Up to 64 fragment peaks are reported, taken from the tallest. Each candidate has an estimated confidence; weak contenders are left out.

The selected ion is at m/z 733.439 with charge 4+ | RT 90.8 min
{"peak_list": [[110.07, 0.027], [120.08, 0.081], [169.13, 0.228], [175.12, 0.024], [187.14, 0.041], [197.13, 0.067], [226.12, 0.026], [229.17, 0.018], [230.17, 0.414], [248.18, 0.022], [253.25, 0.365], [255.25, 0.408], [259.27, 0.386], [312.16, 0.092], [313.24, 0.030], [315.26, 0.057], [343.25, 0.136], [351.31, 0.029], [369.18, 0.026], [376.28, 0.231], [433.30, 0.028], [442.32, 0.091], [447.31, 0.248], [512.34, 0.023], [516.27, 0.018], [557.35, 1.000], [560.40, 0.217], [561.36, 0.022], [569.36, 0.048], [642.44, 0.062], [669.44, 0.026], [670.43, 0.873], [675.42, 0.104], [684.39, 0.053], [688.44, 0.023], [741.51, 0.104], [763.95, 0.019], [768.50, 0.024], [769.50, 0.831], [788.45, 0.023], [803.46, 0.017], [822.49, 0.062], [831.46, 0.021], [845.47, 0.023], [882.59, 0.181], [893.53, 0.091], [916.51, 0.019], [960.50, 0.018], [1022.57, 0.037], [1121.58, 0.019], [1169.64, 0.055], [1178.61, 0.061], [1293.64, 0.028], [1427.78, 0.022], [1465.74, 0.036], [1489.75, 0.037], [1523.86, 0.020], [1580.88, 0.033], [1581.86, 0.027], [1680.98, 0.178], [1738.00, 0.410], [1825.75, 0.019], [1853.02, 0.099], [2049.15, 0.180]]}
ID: [TMT6plex]-LVDLVIPVN[Deamidated]GPGK[TMT6plex]FEAFDLAK[TMT6plex] (strong, 90%)
Modified residues: a TMT 6/10/11-plex tag on the N-terminus, deamidation on N9, a TMT 6/10/11-plex tag on K13 and a TMT 6/10/11-plex tag on K21
Elemental formula: C130[13C]12H227N26[15N]3O36
Share of listed intensity explained: 76%
Bond coverage: 18 of 20
Annotated peaks: 376.28 is y_1 +K[TMT6plex], 447.31 is y_2 +A, 560.40 is y_3 +L, 675.42 is y_4 +D, 822.49 is y_5 +F, 893.53 is y_6 +A, 1022.57 is y_7 +E, 1169.64 is y_8 +F, 763.95 is y_9^2+ +K[TMT6plex], 1680.98 is y_11 +PG, 1738.00 is y_12 +G, 1853.02 is y_13 +N[Deamidated], 2049.15 is y_15 +PV, 343.25 is b_1 +[TMT6plex]-L, 442.32 is b_2 +V, 557.35 is b_3 +D, 670.43 is b_4 +L, 769.50 is b_5 +V, 882.59 is b_6 +I, 315.26 is a_1, 642.44 is a_4, 741.51 is a_5, 169.13 is int. PV-CO, 197.13 is int. PV, 312.16 is int. PVN[Deamidated], 369.18 is int. PVN[Deamidated]G, 512.34 is int. PGK[TMT6plex], 569.36 is int. GPGK[TMT6plex], 788.45 is int. PGK[TMT6plex]FE, 120.08 is F immonium, 230.17 is intact tag

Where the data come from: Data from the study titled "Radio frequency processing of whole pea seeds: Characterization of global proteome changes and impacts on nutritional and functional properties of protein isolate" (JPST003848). The sample under study is from Lathyrus oleraceus subsp. oleraceus. Conditions of this sample: material: seed protein isolate. The sample was digested using trypsin. The peptides were measured on Q Exactive.